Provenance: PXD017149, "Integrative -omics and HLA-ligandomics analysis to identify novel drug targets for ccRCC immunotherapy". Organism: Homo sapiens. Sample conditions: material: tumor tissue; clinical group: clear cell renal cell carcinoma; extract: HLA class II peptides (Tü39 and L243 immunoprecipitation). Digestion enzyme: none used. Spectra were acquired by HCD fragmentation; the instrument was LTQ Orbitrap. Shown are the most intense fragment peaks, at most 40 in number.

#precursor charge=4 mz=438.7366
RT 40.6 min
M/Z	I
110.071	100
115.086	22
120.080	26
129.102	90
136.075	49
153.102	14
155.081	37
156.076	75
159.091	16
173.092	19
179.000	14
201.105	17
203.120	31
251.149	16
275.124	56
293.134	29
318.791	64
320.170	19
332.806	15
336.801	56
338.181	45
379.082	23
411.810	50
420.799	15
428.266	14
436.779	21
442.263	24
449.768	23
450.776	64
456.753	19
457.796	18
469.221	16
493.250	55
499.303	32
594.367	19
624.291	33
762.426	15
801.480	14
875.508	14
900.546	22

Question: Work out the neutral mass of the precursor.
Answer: Result 1750.917 Da; calc: (m/z − 1.00728) × 4.

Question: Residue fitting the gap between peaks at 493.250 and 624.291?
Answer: Peak-to-peak difference 131.041; matches methionine (M), residue mass 131.040.

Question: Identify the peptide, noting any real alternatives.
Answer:
  KKKWVMVPMMSLHH (confidence 99%)

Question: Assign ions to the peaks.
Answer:
| m/z | ion |
|---|---|
| 110.071 | Imm-H |
| 129.102 | b2^2 |
| 156.076 | y1 |
| 159.091 | Imm-W |
| 251.149 | int. LH |
| 275.124 | y2-18 |
| 293.134 | y2 |
| 320.170 | int. SLH-18 |
| 338.181 | int. SLH |
| 442.263 | b7-17^2 |
| 450.776 | b7^2 |
| 469.221 | int. MSLH |
| 493.250 | y4 |
| 499.303 | b8^2 |
| 624.291 | y5 |
| 801.480 | b6 |
| 900.546 | b7 |

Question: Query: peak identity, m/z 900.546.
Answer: m/z: 900.546 | Ion: b7 | Description: the first 7 residues (KKKWVMV), charge 1+

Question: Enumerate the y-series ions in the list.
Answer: y1, y2, y4 and y5.

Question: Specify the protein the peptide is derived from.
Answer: Alpha-1-antichymotrypsin (SERPINA3, P01011), residues 235 to 248.